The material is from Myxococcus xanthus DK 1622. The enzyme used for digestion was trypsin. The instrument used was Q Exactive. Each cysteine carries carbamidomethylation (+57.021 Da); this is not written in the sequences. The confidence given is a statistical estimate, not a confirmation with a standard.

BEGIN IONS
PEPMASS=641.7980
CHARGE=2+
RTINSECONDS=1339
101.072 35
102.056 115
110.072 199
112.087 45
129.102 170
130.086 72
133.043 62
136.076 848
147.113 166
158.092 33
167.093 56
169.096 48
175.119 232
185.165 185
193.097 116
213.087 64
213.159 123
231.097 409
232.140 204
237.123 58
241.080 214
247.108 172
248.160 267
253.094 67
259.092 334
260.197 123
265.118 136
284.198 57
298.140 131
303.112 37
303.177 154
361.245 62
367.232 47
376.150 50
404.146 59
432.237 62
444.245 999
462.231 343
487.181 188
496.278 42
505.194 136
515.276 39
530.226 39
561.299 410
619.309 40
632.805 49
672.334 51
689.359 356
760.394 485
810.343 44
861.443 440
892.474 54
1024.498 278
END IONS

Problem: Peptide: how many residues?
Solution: It contains 11 residues.

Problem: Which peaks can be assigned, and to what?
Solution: 175.119 is y1, 232.140 is y2, 462.231 is y4, 561.299 is y5, 689.359 is y6, 760.394 is y7, 861.443 is y8, 1024.498 is y9, 259.092 is b2, 158.092 is y1-NH3, 672.334 is y6-NH3, 241.080 is b2-H2O, 404.146 is b3-H2O, 505.194 is b4-H2O, 102.056 is a1, 231.097 is a2, 237.123 is int(YT-CO), 247.108 is int(YT-H2O), 265.118 is int(YT), 101.072 is imm(Q), 112.087 is imm(R-NH3), 136.076 is imm(Y)

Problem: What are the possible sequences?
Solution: EEYTAQVTEGR (prob. 99%)

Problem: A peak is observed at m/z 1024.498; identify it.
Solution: Ion y9 is the peak at m/z 1024.498: the last 9 residues (YTAQVTEGR), charge 1+.